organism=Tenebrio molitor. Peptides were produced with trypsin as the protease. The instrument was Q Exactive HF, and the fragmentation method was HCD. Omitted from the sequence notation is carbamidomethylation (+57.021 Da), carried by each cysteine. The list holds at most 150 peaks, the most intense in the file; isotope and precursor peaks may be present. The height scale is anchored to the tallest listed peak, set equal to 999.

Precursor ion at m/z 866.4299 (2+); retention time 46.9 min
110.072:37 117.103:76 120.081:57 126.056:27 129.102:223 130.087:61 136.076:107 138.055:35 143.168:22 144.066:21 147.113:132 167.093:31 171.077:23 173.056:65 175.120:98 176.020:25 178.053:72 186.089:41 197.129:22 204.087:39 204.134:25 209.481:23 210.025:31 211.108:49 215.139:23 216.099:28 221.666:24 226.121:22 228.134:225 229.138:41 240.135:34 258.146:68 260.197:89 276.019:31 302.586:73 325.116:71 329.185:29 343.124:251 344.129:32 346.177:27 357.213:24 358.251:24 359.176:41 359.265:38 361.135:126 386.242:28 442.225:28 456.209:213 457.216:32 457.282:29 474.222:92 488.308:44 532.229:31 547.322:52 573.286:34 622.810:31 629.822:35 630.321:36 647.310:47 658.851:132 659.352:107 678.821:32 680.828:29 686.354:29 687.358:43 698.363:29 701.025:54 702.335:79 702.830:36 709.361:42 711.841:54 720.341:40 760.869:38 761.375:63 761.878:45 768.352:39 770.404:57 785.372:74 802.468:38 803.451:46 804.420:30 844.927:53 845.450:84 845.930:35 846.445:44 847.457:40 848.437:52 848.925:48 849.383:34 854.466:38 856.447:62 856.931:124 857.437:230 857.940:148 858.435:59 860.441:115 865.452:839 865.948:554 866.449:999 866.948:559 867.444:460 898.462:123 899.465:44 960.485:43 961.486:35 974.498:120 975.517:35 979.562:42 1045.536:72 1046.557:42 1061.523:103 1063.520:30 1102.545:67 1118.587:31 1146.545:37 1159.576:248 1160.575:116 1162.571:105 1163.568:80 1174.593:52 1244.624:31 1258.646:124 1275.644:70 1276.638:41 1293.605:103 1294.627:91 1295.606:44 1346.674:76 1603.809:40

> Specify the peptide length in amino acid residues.
Residues: 17.

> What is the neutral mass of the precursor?
Mass (neutral) 1730.845 Da, computed as (m/z − 1.00728) × 2.

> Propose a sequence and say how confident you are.
(+43.01)-ESTLVGGANPTDKNSAK - 90%

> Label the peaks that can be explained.
129.102 -> y1-H2O, 130.087 -> y1-NH3, 147.113 -> y1, 173.056 -> b1, 186.089 -> internal-GGA, 343.124 -> b3-H2O, 344.129 -> b3-H2O isotope, 361.135 -> b3, 456.209 -> b4-H2O, 457.216 -> b4-H2O isotope, 474.222 -> b4, 547.322 -> y5, 573.286 -> b5, 629.822 -> y13++, 630.321 -> b6, 686.354 -> y14++, 857.437 -> precursor-H2O++, 857.940 -> precursor-H2O++ isotope, 858.435 -> precursor-H2O++ 2nd isotope, 860.441 -> y8, 974.498 -> y9, 1045.536 -> y10, 1102.545 -> y11, 1159.576 -> y12, 1160.575 -> y12 isotope, 1258.646 -> y13, 1295.606 -> b13-H2O

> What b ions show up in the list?
b1, b3, b4, b5 and b6.

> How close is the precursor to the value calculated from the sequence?
Referenced to the computed m/z of 866.4290, the error is +1.0 ppm.

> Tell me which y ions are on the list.
y1, y5, y8, y9, y10, y11, y12, y13 and y14.

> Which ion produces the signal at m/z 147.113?
The identity of the m/z 147.113 peak is y1: the last residue (K), charge 1+.